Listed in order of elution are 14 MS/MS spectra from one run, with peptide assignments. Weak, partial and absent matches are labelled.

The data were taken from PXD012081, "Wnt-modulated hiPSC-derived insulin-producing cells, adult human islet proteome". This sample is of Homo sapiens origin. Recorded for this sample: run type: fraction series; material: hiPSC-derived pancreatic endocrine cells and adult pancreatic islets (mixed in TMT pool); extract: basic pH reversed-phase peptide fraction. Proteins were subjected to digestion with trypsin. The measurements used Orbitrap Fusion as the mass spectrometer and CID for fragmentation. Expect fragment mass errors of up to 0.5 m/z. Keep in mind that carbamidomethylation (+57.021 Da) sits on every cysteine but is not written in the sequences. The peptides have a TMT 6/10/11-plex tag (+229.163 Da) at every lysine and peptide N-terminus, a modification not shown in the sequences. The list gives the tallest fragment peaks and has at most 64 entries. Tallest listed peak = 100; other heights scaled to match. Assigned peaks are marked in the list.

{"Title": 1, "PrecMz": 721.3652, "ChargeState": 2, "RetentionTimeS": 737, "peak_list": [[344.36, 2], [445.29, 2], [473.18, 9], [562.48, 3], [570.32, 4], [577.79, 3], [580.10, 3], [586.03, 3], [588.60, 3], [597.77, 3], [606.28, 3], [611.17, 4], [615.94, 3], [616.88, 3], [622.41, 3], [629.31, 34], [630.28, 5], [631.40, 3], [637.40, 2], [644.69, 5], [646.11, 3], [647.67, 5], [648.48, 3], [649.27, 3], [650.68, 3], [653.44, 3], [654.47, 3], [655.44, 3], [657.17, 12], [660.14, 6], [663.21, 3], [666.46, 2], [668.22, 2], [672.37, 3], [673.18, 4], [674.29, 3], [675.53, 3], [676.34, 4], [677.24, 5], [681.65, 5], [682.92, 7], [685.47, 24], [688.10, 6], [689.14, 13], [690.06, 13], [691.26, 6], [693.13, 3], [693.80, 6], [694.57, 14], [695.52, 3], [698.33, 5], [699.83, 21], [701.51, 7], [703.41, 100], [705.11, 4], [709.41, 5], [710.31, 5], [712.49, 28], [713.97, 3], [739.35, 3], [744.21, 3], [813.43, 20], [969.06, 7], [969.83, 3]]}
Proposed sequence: unassigned

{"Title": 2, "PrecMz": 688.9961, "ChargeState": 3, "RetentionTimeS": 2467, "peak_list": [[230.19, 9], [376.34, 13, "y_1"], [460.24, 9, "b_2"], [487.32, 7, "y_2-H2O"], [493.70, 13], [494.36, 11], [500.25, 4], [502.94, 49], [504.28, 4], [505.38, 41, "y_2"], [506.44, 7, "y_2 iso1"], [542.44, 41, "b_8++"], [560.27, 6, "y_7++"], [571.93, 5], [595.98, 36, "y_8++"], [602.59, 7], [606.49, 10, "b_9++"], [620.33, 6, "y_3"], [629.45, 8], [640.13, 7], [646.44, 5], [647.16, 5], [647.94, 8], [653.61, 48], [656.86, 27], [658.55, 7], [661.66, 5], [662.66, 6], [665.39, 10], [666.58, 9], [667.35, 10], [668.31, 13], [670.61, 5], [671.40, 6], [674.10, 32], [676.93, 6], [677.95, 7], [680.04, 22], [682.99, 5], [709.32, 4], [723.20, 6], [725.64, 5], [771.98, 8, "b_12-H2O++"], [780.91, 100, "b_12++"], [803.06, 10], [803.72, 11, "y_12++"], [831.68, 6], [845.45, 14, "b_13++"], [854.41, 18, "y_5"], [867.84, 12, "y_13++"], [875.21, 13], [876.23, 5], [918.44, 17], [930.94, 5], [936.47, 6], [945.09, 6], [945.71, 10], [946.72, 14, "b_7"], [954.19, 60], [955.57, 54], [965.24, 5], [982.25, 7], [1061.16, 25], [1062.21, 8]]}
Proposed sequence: TEGTQEADQYADEK with a sodium ion in place of a proton (+21.982 Da) (unlocalised) (strong)
Organism: Homo sapiens

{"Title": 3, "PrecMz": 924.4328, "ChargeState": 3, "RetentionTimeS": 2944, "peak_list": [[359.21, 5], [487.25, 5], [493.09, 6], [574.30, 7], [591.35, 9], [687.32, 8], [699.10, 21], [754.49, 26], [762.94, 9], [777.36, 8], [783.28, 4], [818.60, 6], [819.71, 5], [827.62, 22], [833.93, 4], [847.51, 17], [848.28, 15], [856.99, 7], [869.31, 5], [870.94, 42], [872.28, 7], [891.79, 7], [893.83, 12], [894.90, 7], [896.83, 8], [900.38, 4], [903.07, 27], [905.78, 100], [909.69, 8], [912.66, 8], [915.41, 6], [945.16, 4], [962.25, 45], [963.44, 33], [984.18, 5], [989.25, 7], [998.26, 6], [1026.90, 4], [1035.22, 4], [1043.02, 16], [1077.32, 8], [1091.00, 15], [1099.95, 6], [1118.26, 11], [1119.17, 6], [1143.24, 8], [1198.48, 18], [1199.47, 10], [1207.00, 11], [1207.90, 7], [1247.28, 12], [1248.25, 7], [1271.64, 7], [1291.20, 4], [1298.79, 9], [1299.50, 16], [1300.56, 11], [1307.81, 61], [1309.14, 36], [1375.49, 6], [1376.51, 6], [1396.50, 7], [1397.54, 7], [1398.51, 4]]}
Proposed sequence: no confident match

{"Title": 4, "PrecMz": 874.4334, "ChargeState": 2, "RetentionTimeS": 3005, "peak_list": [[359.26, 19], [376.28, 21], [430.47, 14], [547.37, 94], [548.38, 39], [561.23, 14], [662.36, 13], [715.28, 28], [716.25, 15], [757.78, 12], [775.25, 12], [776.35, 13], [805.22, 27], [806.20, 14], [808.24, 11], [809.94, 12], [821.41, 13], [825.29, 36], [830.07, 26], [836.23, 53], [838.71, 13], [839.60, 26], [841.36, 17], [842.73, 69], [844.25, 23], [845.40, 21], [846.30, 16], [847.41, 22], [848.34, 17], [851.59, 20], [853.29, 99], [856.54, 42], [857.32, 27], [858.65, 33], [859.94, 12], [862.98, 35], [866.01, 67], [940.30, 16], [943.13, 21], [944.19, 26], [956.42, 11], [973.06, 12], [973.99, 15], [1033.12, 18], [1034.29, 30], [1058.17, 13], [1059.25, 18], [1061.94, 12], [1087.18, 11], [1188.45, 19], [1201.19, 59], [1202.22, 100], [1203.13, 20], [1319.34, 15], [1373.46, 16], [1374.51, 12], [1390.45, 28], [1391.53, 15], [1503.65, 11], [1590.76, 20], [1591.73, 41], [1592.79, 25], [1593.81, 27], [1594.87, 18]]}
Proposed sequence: not identified

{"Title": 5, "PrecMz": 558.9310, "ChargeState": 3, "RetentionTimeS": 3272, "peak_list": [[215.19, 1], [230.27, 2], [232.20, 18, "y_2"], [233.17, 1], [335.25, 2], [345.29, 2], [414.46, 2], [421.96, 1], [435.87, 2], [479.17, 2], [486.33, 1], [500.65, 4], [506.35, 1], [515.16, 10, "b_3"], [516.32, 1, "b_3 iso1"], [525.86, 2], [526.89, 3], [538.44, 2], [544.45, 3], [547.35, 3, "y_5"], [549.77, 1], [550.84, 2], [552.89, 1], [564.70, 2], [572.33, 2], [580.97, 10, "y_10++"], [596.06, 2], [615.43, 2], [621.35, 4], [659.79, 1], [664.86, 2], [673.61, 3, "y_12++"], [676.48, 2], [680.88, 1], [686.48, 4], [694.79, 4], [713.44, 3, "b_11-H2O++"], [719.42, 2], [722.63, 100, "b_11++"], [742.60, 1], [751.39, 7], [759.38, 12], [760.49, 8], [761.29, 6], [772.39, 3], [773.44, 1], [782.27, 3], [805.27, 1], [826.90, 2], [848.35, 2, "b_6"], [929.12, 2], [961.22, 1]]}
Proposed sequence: VGEGFEEETVDGR with a sodium ion in place of a proton (+21.982 Da) (unlocalised) (strong)
Organism: Homo sapiens

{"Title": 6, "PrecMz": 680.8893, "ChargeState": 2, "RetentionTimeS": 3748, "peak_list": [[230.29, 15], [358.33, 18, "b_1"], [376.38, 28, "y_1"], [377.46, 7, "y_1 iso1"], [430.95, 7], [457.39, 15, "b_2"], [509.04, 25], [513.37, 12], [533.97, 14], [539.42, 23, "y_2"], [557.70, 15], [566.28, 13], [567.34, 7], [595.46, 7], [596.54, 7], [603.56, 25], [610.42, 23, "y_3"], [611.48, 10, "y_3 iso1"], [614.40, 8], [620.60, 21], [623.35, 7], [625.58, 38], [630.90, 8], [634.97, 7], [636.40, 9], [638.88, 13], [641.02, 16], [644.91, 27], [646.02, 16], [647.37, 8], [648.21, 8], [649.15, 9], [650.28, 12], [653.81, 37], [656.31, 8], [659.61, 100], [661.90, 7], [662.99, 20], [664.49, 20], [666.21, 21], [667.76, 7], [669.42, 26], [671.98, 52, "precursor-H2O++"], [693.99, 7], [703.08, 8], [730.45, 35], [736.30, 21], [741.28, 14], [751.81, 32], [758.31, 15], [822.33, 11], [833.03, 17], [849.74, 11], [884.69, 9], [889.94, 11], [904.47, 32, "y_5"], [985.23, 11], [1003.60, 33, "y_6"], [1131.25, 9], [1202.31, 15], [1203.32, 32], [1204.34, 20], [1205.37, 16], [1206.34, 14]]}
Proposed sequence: QVYMAYK (very strong)
Modified residues: only the fixed ones; Backbone bonds with an ion: 5 of 6; Organism: Homo sapiens; Order taken from the database: Y3-M4

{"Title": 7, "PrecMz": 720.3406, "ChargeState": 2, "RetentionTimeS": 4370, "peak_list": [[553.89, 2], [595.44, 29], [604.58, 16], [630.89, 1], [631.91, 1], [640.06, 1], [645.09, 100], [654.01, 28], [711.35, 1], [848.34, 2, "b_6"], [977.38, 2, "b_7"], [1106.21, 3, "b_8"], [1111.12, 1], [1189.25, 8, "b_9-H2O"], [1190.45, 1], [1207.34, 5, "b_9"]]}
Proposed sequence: VGEGFEEETVD (strong)
Modified residues: only the fixed ones; Backbone bonds with an ion: 4 of 10; Organism: Homo sapiens; Order taken from the database: V1-E6, V10-D11

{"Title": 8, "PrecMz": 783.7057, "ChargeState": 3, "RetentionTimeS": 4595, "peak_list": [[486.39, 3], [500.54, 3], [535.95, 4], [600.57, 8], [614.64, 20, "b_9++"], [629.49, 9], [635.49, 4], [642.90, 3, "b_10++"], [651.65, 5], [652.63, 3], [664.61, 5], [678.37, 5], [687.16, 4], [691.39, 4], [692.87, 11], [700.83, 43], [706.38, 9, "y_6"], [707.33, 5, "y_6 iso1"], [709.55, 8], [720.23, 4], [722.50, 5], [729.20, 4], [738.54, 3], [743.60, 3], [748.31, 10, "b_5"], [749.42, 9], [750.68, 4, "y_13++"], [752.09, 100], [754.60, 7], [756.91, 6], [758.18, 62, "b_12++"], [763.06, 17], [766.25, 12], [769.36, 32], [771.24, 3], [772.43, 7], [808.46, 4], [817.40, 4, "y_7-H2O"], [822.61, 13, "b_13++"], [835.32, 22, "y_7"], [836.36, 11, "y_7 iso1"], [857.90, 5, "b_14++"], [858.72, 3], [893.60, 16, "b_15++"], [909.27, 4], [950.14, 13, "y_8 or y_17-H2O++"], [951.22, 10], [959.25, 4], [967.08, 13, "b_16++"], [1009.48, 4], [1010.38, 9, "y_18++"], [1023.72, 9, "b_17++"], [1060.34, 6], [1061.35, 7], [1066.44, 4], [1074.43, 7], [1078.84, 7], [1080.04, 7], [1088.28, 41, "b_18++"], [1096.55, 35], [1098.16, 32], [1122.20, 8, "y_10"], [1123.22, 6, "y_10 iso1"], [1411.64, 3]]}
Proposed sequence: TTTTNTQVEGDDEAAFLER with a sodium ion in place of a proton (+21.982 Da); the site is not settled (weak)

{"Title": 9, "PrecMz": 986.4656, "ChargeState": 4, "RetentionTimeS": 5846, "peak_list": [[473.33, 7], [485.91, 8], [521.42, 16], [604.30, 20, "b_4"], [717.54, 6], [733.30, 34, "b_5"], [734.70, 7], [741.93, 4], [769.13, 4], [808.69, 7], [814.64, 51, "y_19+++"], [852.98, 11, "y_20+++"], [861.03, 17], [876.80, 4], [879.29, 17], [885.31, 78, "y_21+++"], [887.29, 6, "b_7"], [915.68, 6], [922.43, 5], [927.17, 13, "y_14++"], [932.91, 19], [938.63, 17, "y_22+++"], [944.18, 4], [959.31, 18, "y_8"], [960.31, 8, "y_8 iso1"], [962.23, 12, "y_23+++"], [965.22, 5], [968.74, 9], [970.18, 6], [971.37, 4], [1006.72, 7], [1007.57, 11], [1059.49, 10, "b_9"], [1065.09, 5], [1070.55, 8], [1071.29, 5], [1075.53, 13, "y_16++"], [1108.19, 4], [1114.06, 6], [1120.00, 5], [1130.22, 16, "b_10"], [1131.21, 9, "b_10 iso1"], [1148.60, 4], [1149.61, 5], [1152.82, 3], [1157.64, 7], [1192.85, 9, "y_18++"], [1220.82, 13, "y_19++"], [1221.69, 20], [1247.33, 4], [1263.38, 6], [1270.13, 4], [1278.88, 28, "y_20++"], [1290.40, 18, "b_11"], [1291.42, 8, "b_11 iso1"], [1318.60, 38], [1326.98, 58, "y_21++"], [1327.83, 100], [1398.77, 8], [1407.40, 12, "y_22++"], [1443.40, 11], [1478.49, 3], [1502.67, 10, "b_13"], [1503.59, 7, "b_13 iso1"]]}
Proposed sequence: DGSDEPGTAACPN(+0.98)GSFHCTNTGYKPLYIPSNR (weak); alternatively DGSDEPGTAACPNGSFHCTN(+0.98)TGYKPLYIPSNR (very weak)
These differ only in where the modification sits.

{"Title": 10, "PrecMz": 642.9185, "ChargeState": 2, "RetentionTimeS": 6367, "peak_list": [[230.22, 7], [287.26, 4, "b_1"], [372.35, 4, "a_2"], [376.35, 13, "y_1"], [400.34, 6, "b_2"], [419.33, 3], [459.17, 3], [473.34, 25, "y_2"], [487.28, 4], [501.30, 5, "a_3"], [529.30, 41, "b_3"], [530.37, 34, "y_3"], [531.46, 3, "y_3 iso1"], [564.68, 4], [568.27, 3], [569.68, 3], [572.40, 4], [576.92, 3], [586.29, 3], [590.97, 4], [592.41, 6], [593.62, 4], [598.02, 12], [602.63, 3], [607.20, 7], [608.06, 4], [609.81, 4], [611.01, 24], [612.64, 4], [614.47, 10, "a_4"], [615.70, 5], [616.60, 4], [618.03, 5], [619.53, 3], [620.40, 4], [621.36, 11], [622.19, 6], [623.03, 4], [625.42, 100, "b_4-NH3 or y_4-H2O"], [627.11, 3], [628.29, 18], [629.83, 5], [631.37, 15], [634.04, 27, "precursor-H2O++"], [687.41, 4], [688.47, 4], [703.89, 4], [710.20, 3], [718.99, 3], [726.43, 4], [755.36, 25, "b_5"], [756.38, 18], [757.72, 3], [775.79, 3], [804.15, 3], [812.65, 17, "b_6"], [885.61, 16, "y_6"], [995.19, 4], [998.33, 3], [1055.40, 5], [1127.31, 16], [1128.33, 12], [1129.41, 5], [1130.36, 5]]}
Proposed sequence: GLEILGPK (very strong)
Modified residues: only the fixed ones; Backbone bonds with an ion: 6 of 7; Organism: Homo sapiens; Order taken from the database: none

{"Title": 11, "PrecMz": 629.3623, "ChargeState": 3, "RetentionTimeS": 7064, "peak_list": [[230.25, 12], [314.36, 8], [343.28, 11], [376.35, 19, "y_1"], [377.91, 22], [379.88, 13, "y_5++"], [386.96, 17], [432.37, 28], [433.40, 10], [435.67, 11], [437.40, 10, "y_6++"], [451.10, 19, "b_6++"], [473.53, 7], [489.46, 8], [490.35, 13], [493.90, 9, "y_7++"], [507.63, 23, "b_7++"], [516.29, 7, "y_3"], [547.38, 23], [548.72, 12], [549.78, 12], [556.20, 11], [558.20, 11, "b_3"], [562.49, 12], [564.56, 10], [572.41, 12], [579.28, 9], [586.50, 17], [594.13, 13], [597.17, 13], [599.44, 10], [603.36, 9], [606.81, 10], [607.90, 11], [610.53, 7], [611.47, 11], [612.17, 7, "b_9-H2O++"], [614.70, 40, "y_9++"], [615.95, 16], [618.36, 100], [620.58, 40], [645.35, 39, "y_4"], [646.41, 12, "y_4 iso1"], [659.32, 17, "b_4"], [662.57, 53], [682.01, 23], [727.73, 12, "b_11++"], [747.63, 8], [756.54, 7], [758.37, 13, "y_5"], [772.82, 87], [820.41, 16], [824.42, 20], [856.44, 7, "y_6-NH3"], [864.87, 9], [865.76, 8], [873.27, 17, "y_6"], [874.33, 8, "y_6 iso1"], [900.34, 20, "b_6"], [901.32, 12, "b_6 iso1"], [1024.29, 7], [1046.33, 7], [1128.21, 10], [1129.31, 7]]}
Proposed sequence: VNDTIQIDLET(-18.01)GK (moderate); alternatively VNDTIQIDLE(-18.01)TGK (very weak)
These differ only in where the modification sits.
Organism: Homo sapiens

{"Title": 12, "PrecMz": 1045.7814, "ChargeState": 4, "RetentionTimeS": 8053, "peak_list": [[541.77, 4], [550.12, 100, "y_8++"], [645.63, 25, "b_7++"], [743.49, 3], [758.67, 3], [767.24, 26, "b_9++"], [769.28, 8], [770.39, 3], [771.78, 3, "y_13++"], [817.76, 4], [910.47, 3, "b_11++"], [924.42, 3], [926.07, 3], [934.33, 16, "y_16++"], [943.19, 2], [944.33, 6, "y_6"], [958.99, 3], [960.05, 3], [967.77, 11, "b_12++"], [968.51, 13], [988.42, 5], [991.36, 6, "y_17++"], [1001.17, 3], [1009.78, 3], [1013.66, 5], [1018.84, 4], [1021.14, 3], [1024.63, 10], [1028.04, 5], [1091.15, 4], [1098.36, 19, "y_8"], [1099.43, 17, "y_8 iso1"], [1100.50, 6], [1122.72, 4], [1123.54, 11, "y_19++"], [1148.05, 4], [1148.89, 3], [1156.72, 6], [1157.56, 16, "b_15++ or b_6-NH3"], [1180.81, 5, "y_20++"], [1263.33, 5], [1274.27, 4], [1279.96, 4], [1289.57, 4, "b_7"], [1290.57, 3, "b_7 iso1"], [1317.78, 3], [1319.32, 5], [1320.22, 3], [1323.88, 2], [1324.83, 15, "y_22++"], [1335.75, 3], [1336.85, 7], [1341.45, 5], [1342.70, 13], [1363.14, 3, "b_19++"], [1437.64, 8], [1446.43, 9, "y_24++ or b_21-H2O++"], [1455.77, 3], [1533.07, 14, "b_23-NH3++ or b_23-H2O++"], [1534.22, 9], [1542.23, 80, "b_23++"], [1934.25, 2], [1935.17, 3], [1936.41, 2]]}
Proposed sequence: LNVFKNDQDTWDYTN(+0.98)PNLSGQGDPGSNPNKR (weak); alternatively LNVFKNDQDTWDYTNPN(+0.98)LSGQGDPGSNPNKR (very weak)
These differ only in where the modification sits.
Organism: Homo sapiens

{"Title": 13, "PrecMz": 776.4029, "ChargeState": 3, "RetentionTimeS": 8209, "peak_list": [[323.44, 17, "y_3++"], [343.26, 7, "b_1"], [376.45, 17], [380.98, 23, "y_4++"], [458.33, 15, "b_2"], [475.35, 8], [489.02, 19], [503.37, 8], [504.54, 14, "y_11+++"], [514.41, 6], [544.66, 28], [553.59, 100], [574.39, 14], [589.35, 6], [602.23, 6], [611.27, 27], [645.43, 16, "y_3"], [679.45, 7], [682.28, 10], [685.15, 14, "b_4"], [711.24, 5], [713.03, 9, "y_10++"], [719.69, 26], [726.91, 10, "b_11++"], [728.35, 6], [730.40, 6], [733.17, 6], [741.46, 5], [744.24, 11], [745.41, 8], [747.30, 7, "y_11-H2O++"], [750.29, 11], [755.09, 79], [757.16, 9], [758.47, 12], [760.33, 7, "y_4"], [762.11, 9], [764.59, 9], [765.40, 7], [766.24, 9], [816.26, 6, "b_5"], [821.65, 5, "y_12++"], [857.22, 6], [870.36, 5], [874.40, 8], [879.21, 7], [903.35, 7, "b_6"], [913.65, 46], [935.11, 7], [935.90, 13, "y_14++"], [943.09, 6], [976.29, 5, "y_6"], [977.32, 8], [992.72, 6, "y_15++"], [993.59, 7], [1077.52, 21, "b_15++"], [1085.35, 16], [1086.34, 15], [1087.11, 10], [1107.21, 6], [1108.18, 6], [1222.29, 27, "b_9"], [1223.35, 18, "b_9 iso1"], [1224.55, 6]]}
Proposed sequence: IDINMSGFN(+0.98)ETDDLKR (strong)
Modified residues: deamidation on N9; Backbone bonds with an ion: 11 of 15; Organism: Homo sapiens; Order taken from the database: I3-N4, G7-N9, L14-K15

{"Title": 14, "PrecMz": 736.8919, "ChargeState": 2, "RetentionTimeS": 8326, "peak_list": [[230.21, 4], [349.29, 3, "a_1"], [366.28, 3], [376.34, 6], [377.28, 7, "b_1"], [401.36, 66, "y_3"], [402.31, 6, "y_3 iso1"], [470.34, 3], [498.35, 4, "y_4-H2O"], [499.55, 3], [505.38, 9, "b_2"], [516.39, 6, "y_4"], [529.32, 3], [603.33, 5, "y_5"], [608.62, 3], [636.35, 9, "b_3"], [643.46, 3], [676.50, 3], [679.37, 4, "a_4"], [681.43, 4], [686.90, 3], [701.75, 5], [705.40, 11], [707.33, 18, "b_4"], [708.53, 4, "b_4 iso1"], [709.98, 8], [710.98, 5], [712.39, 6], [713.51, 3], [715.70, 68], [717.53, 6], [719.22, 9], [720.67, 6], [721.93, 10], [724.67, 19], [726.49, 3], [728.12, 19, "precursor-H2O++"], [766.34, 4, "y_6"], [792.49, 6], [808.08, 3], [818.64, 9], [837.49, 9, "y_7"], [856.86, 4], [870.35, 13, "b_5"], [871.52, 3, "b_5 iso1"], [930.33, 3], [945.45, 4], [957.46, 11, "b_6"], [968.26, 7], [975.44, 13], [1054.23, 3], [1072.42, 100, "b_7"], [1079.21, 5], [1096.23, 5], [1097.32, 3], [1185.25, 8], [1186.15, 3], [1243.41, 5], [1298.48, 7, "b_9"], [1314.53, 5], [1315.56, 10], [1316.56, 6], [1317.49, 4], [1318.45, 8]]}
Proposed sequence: FQMAYSN(+0.98)LLR (very strong)
Modified residues: deamidation on N7; Backbone bonds with an ion: 8 of 9; Organism: Homo sapiens; Order taken from the database: none